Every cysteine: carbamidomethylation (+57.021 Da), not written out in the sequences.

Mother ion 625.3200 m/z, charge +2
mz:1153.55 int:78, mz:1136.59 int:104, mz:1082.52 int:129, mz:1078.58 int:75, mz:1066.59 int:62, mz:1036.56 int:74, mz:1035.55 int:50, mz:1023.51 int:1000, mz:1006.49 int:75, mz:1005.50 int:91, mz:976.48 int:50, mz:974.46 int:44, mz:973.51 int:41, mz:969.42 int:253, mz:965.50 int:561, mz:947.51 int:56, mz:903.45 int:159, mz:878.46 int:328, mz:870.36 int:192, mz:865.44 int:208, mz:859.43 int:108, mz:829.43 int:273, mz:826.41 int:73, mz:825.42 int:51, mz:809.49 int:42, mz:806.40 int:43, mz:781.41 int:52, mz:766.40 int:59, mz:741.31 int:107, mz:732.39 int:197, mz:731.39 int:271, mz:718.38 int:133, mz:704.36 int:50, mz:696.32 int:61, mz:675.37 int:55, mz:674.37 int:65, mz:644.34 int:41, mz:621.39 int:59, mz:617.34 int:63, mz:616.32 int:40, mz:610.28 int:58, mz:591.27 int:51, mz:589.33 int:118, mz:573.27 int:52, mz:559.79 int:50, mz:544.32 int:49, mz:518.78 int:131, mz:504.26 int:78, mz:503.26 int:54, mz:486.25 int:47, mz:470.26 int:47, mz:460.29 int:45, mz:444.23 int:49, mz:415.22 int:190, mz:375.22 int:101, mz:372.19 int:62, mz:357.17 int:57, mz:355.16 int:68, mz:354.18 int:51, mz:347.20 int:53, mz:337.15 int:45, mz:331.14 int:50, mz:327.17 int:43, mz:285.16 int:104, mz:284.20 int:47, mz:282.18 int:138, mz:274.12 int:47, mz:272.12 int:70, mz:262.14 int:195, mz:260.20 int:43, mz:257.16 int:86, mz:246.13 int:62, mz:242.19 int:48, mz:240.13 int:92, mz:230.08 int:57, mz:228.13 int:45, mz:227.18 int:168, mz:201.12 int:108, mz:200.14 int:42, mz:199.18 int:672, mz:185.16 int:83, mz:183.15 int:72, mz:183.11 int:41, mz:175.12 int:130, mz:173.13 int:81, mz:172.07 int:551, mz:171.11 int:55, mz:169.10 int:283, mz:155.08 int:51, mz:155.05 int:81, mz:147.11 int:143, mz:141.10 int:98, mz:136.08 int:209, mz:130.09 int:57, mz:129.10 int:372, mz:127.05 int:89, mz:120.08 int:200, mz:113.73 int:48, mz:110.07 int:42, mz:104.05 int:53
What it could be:
  GNISFGGLEIKD - 90%
Error: -7.7 ppm | Intensity explained: 25% | Backbone bonds with an ion: 7 of 11 | Neutral mass: 1248.625 Da | Order taken from the database: G1-N2, G7-E9, K11-D12
Identified fragments:
ion	m/z
y9	965.50
b2	172.07
y8	878.46
y7	731.39
Imm-F	120.08
y2	262.14
b3	285.16
y3	375.22
a3	257.16
b2-17	155.05
y10	1078.58
y6	674.37
b4	372.19
int. GGLE	357.17
b4-18	354.18
y4-18	486.25
int. GGL	228.13
precursor-18^2	616.32
Another precursor seems to contribute: IIGTFEEITAR (2+, m/z 625.34): y1 175.12, b2 227.18, b3 284.20, y3 347.20, y4 460.29, y5 589.33, y6 718.38, y7 865.44, y9 1023.51, y10 1136.59

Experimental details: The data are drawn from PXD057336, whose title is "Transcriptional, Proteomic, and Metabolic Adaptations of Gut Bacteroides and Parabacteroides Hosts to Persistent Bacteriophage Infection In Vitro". Digestion: trypsin. The spectra come from Orbitrap Exploris 480, and fragmentation was by HCD.